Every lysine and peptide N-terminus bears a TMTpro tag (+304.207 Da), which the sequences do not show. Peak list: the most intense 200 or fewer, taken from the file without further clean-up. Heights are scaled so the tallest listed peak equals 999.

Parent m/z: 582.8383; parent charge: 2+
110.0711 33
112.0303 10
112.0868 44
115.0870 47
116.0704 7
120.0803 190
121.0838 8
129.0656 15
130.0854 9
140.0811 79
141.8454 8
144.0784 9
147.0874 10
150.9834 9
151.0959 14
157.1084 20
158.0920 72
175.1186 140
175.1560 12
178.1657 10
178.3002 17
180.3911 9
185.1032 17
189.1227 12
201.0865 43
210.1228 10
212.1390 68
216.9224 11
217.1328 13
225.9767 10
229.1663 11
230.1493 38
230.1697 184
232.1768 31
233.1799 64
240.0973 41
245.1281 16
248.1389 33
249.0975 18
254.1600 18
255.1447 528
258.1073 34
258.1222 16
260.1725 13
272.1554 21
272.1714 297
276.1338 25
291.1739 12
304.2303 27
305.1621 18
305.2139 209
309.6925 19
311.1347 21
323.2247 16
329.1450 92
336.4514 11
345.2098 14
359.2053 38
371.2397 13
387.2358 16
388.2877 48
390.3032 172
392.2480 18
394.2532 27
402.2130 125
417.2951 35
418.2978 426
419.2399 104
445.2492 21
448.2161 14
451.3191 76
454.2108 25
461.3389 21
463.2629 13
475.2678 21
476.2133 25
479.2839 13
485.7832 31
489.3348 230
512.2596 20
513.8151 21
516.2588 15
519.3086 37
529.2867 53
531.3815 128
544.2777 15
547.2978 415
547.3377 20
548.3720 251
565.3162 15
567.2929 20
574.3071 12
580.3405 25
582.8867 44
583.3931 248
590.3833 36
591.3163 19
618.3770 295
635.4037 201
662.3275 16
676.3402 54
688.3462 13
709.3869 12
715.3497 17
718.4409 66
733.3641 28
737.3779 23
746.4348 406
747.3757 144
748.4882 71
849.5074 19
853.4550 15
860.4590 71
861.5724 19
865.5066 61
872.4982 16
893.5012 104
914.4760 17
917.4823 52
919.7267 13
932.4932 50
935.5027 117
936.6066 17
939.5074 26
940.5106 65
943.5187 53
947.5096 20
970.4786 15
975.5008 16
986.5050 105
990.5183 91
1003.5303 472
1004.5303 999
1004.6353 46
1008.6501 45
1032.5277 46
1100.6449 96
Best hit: LAEQFPR (prob. 99%)
Mods: only the fixed ones | Theoretical neutral mass: 1163.6623 Da | Precursor error: -0.3 ppm | Explained intensity: 47% | Backbone bonds with an ion: 6 of 6 | Source protein: Transcription factor BTF3 homolog 4 (Btf3l4, Q9CQH7) | Location: 116-122 | Protein's organism: Mus musculus | Precursor neutral mass: 1163.662 Da | Order not fixed by the main ion series: none
Interpreted peaks:
y1: 175.1186
y2: 272.1714
y3: 419.2399
y4: 547.2978
y5: 676.3402
y6: 747.3757
b1: 418.2978
b2: 489.3348
b3: 618.3770
b4: 746.4348
b5: 893.5012
y1-H2O: 157.1084
y1-NH3: 158.0920
y2-H2O: 254.1600
y2-NH3: 255.1447
y3-NH3: 402.2130
y4-H2O: 529.2867
a1: 390.3032
a2: 461.3389
a3: 590.3833
a4: 718.4409
a5: 865.5066
int(AE): 201.0865
int(FP-CO): 217.1328
int(EQ-H2O): 240.0973
int(FP): 245.1281
int(QF-CO): 248.1389
int(EQ): 258.1073
int(QF): 276.1338
int(AEQ-H2O): 311.1347
int(AEQ): 329.1450
int(AEQF): 476.2133
imm. R-NH3: 112.0868
imm. F: 120.0803
whole tag: 305.2139
imm. F M+1: 121.0838

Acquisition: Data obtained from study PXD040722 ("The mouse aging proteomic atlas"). This one is from Mus musculus. Sample conditions: strain: C57BL/6J; genotype: wild type; mixed in run: ages 6, 15, 24 and 30 months. Peptides were generated by digestion with trypsin. Run on Orbitrap Fusion Lumos.